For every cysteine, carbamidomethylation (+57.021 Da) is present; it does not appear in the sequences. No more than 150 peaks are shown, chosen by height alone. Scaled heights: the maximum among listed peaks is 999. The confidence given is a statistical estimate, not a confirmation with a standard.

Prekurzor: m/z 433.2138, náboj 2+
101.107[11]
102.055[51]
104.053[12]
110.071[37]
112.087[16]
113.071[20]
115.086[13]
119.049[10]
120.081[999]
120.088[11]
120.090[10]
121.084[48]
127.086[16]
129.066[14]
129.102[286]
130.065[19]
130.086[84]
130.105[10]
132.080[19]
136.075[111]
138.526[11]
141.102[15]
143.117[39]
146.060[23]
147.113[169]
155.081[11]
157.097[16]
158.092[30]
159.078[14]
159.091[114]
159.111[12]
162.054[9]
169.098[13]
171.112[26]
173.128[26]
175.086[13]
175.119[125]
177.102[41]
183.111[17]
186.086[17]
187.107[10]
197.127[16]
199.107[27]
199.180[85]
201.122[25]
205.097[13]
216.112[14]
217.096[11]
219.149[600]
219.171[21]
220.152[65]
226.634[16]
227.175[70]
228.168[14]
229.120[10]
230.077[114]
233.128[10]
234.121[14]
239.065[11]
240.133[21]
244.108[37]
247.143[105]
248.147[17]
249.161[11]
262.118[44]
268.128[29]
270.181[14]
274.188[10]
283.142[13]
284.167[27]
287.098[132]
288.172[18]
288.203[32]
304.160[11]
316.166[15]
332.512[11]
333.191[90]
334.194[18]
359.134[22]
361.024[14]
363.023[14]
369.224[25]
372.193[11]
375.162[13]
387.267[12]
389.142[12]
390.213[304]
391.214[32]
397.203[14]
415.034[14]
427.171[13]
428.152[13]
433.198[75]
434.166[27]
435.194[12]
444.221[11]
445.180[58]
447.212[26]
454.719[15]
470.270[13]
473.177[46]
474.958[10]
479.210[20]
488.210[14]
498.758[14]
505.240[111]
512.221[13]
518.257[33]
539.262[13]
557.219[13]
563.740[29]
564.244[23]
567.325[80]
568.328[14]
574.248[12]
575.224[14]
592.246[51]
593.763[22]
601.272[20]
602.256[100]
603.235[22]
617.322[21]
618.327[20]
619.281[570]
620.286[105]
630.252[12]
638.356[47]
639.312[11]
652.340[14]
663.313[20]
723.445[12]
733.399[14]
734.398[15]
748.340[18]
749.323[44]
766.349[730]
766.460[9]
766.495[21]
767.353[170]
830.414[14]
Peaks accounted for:
* 120.08 = imm F
* 766.35 = y6+
* 219.15 = a2+
* 619.28 = y5+
* 390.21 = y3+
* 129.10 = y1-H2O+
* 767.35 = y6+ iso1
* 147.11 = y1+
* 287.10 = internal NDG
* 230.08 = internal ND
* 159.09 = imm W
* 505.24 = y4+
* 247.14 = b2+
* 620.29 = y5+ iso1
* 602.26 = y5-NH3+
* 333.19 = y2+
* 130.09 = y1-NH3+
* 220.15 = a2+ iso1
* 121.08 = imm F iso1
* 473.18 = internal NDGW
* 262.12 = internal FN
* 749.32 = y6-NH3+
* 244.11 = internal GW
* 391.21 = y3+ iso1
* 434.17 = internal FNDG
* 359.13 = internal DGW
* 601.27 = y5-H2O+
* 748.34 = y6-H2O+
* 334.19 = y2+ iso1
* 248.15 = b2+ iso1
* 316.17 = y2-NH3+
* 488.21 = y4-NH3+
* 234.12 = internal FN-CO
* 216.11 = internal GW-CO
* 375.16 = y6-NH3++
* 101.11 = imm K
* 130.11 = y1-H2O+ iso1
Leading candidate: VFNDGWK
Reliability: 99%
Cleavages seen: 6 of 6
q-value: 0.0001
Source protein: UTP-monosaccharide-1-phosphate uridylyltransferase (AXG93_1913s1990, A0A176WJ05)
Residues: 566-572
Species: Marchantia polymorpha
Measured neutral mass: 864.413 Da

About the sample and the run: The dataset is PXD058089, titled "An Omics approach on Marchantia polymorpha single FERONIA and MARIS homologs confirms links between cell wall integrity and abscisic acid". Sample from Marchantia polymorpha. Recorded for this sample: run type: fraction series; material: thallus with rhizoids; pooled conditions: Tak-1, Tak-2, Mpfer-1, Mpmri-1; extract: strong cation exchange fractionation; fraction: SCX fraction 8. Digestion was done with trypsin. MS/MS on Q Exactive Plus, fragmentation by HCD.